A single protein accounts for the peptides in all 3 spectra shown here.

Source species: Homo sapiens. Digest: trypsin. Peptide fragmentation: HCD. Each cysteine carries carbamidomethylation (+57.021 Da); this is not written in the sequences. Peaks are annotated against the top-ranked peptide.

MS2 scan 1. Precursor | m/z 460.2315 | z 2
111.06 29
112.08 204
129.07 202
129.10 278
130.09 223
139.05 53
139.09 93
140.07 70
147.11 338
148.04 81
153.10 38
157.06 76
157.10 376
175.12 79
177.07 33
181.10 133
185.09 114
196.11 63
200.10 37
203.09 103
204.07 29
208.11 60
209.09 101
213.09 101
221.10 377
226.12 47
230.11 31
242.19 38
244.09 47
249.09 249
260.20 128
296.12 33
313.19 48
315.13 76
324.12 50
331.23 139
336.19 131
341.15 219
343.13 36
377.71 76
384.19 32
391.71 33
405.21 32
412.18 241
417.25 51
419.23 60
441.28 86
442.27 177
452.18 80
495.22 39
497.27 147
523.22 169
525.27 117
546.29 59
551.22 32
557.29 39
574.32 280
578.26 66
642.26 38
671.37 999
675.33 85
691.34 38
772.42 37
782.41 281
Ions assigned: 147.11 (y1), 260.20 (y2), 331.23 (y3), 574.32 (y5), 671.37 (y6), 336.19 (y6++), 772.42 (y7), 249.09 (b2), 129.10 (y1-H2O), 130.09 (y1-NH3), 242.19 (y2-H2O), 441.28 (y4-H2O), 442.27 (y4-NH3), 557.29 (y5-NH3), 377.71 (y7-H2O++), 185.09 (b2-CH4SO), 642.26 (b6-H2O), 221.10 (a2), 200.10 (int(QA)), 213.09 (int(PD)), 244.09 (int(DQ)), 313.19 (int(QAL)), 315.13 (int(DQA)), 341.15 (int(PDQ)), 412.18 (int(PDQA)), 525.27 (int(PDQAL))
What it could be:
1) M(ox)TPDQALK (0.99)

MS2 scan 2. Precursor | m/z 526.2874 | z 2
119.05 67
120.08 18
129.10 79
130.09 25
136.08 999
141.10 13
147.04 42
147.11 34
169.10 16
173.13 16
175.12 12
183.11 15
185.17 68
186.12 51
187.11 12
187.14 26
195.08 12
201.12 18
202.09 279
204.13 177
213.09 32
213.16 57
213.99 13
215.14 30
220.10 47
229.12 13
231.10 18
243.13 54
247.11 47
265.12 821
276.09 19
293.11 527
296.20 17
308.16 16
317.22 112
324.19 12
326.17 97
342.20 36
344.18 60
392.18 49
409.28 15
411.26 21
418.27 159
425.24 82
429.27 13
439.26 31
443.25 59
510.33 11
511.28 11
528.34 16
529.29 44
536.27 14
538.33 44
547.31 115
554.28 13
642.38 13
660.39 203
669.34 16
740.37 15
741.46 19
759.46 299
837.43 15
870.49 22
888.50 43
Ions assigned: 147.11 (y1), 204.13 (y2), 317.22 (y3), 418.27 (y4), 547.31 (y5), 660.39 (y6), 759.46 (y7), 888.50 (y8), 293.11 (b2), 392.18 (b3), 129.10 (y1-H2O), 130.09 (y1-NH3), 186.12 (y2-H2O), 187.11 (y2-NH3), 201.12 (y4-NH3++), 529.29 (y5-H2O), 642.38 (y6-H2O), 741.46 (y7-H2O), 870.49 (y8-H2O), 265.12 (a2), 185.17 (int(VL-CO)), 187.14 (int(TI-CO)), 213.09 (int(ET-H2O)), 213.16 (int(VL)), 215.14 (int(TI)), 229.12 (int(EV)), 231.10 (int(ET)), 243.13 (int(LE)), 324.19 (int(EVL-H2O)), 326.17 (int(LET-H2O)), 342.20 (int(EVL)), 344.18 (int(LET)), 443.25 (int(VLET)), 136.08 (imm(Y))
What it could be:
1) YEVLETIGK (0.99)

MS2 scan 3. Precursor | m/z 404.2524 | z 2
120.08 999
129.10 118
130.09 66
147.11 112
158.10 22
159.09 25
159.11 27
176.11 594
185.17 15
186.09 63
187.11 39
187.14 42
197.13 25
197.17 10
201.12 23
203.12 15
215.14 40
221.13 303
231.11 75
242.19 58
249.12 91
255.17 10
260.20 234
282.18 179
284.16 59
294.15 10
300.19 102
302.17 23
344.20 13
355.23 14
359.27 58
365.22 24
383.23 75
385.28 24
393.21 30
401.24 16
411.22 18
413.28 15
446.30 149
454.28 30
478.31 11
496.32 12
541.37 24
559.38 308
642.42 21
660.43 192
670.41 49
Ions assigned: 147.11 (y1), 260.20 (y2), 359.27 (y3), 446.30 (y4), 559.38 (y5), 660.43 (y6), 249.12 (b2), 129.10 (y1-H2O), 130.09 (y1-NH3), 242.19 (y2-H2O), 215.14 (y4-NH3++), 541.37 (y5-H2O), 642.42 (y6-H2O), 231.11 (b2-H2O), 344.20 (b3-H2O), 221.13 (a2), 159.11 (int(SV-CO)), 187.11 (int(SV)), 201.12 (int(LS)), 282.18 (int(LSV-H2O)), 284.16 (int(TLS-H2O)), 300.19 (int(LSV)), 302.17 (int(TLS)), 401.24 (int(TLSV)), 413.28 (int(LSVL)), 120.08 (imm(F))
What it could be:
1) FTLSVLK (0.99)

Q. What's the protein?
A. Dual specificity tyrosine-phosphorylation-regulated kinase 4 (DYRK4, Q9NR20).

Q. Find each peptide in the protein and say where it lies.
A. YEVLETIGK (104-112), FTLSVLK (210-216), MTPDQALK (389-396).

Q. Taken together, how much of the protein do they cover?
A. In residues: 24 of 520, or 5%.